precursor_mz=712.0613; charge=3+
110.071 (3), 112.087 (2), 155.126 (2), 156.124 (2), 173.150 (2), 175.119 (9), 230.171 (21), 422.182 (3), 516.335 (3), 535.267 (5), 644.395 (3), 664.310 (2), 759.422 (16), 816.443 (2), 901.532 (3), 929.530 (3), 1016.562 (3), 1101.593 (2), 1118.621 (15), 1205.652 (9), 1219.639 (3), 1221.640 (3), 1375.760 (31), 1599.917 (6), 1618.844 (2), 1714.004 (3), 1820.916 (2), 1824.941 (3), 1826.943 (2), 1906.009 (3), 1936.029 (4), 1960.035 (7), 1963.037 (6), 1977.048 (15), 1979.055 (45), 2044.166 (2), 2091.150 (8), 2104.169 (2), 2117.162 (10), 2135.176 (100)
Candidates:
* TGK[TMT6plex]QDGLSPK[TMT6plex]EISC[Carbamidomethyl]R, 0.99
Modifications: a TMT 6/10/11-plex tag on K3, a TMT 6/10/11-plex tag on K10 and carbamidomethylation on C14
Precursor mass error: +0.1 ppm
Backbone bonds with an ion: 10 of 14
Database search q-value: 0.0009
Protein: SH3 and PX domain-containing protein 2B (SH3PXD2B, A1X283)
Position in protein: 713-727
Organism: Homo sapiens
Order not fixed by the main ion series: T1-K3, P9-K10, S13-C14
Interpreted peaks: 112.087: imm. R-NH3, 175.119: y1, 230.171: intact tag, 422.182: y3, 516.335: b3, 535.267: y4, 644.395: b4, 664.310: y5, 759.422: b5, 816.443: b6, 901.532: a7, 929.530: b7, 1016.562: b8, 1101.593: y7-NH3, 1118.621: y7, 1205.652: y8, 1375.760: y10, 1599.917: b11, 1618.844: y12

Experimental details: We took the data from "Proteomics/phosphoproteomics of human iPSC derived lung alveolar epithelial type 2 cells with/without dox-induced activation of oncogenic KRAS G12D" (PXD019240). The sample under study is from Homo sapiens. Sample details: strain: iPSC line with NKX2-1 GFP and SFTPC tdTomato reporters; material: iPSC-derived alveolar epithelial type 2 cells; genotype: doxycycline-inducible KRAS G12D in AAVS1; extract: whole proteome; tmt mix: doxycycline vs vehicle. Proteolysis: trypsin. The instrument was Q Exactive HF-X. Fragments with a clear isotope pattern were recalculated as singly charged ions.